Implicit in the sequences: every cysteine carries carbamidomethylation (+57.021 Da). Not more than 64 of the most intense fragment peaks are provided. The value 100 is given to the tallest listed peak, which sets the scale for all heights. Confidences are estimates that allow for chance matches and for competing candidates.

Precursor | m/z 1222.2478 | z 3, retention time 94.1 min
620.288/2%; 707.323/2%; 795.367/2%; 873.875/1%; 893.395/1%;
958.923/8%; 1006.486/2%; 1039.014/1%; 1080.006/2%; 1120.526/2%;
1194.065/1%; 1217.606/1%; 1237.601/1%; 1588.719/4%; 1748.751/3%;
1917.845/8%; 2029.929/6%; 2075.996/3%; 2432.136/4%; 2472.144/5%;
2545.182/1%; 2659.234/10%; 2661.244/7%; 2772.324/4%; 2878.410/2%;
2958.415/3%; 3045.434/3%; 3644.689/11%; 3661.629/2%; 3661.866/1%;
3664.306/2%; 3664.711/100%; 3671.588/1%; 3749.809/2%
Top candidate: TEFLESWLWSDIKLPACPQENPNCDATTLTK [fairly high, 90%]
Theoretical neutral mass: 3663.7225 Da | Precursor error: -0.3 ppm | Explained intensity: 73% | Bonds covered: 9 of 30 | Precursor neutral mass: 3663.722 Da
Peaks accounted for:
620.29 b5
707.32 b6
893.40 b7
958.92 y17^2
1006.49 b8
1039.01 b17^2
1120.53 y10
1588.72 y14
1748.75 y15
2029.93 y18
2545.18 b21
2659.23 y23
2772.32 y24
2958.42 y25
3045.43 y26
3664.71 precursor

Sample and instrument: Enzyme used for proteolysis: trypsin. What were the spectra measured on? timsTOF Pro.